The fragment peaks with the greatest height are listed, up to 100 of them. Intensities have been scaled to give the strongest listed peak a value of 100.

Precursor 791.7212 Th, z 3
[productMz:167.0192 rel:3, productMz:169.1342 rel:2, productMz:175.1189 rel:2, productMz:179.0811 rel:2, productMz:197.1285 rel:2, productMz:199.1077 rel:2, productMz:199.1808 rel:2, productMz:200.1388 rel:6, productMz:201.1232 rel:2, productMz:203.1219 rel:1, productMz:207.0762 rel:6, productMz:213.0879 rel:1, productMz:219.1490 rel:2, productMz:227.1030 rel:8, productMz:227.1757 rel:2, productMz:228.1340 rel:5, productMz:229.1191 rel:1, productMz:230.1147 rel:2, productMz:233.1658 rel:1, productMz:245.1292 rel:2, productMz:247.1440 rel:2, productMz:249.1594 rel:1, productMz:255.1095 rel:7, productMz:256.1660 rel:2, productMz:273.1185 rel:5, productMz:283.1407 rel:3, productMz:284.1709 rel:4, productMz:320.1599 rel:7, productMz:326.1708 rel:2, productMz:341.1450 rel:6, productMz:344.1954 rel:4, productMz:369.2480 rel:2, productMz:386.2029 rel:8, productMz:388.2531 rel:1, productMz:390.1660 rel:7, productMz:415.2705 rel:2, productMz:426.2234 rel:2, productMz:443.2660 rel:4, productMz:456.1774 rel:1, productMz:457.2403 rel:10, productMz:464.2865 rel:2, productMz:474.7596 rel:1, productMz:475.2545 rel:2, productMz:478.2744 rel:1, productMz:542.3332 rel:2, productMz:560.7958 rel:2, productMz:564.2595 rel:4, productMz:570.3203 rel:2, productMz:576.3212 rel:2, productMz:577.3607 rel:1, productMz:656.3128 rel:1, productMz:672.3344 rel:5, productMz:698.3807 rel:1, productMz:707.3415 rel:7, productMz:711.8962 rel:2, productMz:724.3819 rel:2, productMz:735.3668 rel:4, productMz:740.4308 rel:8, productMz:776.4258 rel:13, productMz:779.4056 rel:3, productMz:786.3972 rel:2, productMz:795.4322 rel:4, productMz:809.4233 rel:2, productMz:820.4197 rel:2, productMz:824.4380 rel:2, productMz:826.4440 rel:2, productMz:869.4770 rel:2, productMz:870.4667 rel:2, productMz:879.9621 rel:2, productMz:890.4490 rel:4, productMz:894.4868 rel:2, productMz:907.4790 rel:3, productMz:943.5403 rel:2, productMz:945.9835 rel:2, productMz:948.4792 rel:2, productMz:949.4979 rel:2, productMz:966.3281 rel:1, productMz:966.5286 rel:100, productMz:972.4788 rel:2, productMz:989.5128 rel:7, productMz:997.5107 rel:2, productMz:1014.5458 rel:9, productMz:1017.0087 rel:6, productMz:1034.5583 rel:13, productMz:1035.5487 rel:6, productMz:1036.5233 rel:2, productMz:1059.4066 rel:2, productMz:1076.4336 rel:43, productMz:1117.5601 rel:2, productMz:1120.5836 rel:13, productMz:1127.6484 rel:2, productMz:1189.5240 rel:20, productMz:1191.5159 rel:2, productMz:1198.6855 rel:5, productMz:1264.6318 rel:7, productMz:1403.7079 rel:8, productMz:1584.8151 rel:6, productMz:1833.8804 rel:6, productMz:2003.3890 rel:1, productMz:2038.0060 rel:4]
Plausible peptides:
- LNSDVSGEFIEESPEELLTHK - 0.85
Mods: none; Molecular formula: C103H161N25O39; Calculated mass: 2372.1384 Da; Precursor mass error: +1.4 ppm; Cleavages seen: 8 of 20; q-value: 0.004; Protein match: NEDD8-activating enzyme E1 regulatory subunit (NEMVEDRAFT_v1g182319, A7RV71); Protein's organism: Nematostella vectensis; Observed mass: 2372.142 Da; Peptide ends: one end was not made by the enzyme
Peaks accounted for:
mz,ion
284.1709,y2
740.4308,y6
869.4770,y7
966.5286,y8
656.3128,y11(2+)
786.3972,y13(2+)
972.4788,y17(2+)
228.1340,b2
949.4979,y8-NH3
474.7596,y8-H2O(2+)
475.2545,y8-NH3(2+)
1035.5487,y9-H2O
1036.5233,y9-NH3
200.1388,a2

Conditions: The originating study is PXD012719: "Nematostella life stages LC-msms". Species: Nematostella vectensis. Enzyme: trypsin. The instrument was Q Exactive. Peaks come from MaxQuant's processed lists, in which most multiply charged fragments are given as 1+.